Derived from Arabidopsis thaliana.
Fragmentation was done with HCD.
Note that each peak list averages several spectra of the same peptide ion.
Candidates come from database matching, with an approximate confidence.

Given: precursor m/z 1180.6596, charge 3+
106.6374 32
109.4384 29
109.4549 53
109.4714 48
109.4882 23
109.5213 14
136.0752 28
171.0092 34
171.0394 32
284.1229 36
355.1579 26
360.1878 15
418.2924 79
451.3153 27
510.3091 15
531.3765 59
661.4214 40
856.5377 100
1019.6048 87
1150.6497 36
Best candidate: (+304.21)-LLEPVYMVEIQAPEGALGGIYSVLNQK(+304.21) (uncertain, 60%)
Annotation: 136.08 = Y immonium, 284.12 = internal-PEG, 355.16 = internal-APEG, 360.19 = internal-PVY, 418.29 = b1+, 451.32 = y1+, 531.38 = b2+, 856.54 = b5+, 1019.60 = b6+, 1150.65 = b7+